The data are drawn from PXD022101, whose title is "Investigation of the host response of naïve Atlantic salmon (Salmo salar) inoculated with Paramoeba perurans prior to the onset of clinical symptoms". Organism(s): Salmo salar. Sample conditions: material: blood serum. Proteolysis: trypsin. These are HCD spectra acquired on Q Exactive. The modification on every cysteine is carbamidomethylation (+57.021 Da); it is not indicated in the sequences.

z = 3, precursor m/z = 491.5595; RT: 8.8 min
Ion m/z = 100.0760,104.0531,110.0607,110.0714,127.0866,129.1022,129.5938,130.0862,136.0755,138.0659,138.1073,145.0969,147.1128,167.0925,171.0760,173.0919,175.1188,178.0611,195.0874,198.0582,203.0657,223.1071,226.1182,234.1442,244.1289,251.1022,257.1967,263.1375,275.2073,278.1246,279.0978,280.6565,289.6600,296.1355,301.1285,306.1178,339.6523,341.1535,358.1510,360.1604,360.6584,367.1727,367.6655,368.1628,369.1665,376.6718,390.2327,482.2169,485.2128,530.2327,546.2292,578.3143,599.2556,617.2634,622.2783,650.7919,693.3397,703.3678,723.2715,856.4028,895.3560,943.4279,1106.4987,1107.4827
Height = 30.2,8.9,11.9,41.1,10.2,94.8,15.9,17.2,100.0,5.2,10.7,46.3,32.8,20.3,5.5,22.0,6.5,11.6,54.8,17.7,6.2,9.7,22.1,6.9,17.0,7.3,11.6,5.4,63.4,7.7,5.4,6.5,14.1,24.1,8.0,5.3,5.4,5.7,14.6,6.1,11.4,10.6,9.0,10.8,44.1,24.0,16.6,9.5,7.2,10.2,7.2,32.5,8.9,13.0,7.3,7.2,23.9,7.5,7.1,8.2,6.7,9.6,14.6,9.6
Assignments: y1 147.11 | y2 275.21 | y2++ 138.11 | y3 390.23 | y5 578.31 | y5++ 289.66 | y6 693.34 | y7 856.40 | y8 943.43 | y9 1106.50 | y10++ 622.28 | y11++ 650.79 | b2 173.09 | b4 367.17 | b5 530.23 | b6 617.26 | b8 895.36 | y1-H2O 129.10 | y1-NH3 130.09 | y2-H2O 257.20 | y2-NH3++ 129.59 | y5-H2O++ 280.66 | b6-H2O 599.26 | a2 145.10 | GH-CO internal 167.09 | GH internal 195.09 | DS internal 203.07 | YS-CO internal 223.11 | DK internal 244.13 | YS internal 251.10 | TGH-H2O internal 278.12 | YD internal 279.10 | TGH internal 296.14 | HY internal 301.13 | GHY internal 358.15 | immonium H 110.07 | immonium Y 136.08
Leading candidate: ATGHYSYDSTDKK (confidence 0.99)
Elemental formula: C63H93N17O24 | Precursor error: -0.9 ppm | Bonds covered: 10 of 12 | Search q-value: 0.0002 | Residues the ladder does not order: A1-T2, S9-T10